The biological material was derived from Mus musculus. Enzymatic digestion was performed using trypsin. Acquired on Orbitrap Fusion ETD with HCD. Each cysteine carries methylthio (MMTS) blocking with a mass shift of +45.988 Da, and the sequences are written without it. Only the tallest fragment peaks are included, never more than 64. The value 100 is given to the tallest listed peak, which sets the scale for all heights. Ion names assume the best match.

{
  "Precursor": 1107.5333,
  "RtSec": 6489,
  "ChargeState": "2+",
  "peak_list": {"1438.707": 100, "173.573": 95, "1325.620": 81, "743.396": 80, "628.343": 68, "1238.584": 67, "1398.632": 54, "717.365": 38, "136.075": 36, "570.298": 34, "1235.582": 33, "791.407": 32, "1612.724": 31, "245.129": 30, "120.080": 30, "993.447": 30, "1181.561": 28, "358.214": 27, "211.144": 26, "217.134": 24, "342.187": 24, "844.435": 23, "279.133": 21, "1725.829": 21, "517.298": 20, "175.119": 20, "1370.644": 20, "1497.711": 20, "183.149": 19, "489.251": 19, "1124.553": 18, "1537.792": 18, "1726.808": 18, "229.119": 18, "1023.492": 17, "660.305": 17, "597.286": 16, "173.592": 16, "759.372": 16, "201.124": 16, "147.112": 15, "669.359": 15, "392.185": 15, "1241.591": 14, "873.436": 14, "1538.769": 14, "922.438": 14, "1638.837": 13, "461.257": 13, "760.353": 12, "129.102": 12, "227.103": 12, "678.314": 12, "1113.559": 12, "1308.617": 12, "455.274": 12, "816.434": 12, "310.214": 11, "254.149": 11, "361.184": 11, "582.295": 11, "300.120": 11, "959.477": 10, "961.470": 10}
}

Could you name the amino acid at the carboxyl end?
The residue is lysine (K).

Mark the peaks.
147.112	y1+ +K
517.298	y4+ +LQE
743.396	y6+ +PE
844.435	y7+ +T
993.447	y8+ +C
1235.582	y10+ +EL
1398.632	y11+ +Y
1497.711	y12+ +V
1612.724	y13+ +D
1725.829	y14+ +L
245.129	b2+ +FP
358.214	b3+ +L
489.251	b4+ +M
717.365	b6+ +LD
816.434	b7+ +V
1370.644	b11+
129.102	y1-H2O+
961.470	b8-H2O+
217.134	a2+
461.257	a4+
342.187	int(PLM)
570.298	int(PLMLD)
597.286	int(PELQE)
120.080	Imm-F
136.075	Imm-Y

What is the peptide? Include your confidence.
1. FPLMLDVYELCTPELQEK - 99%
Another precursor seems to contribute: DLYANTVLSGGTTMYPGIADR (2+), giving y1+ 175.119, b2+ 229.119, y3+ 361.184, b3+ 392.185, y6+ 628.343, b6+ 678.314, y7+ 791.407, y9+ 1023.492, y11+ 1181.561, y12+ 1238.584, y13+ 1325.620, y14+ 1438.707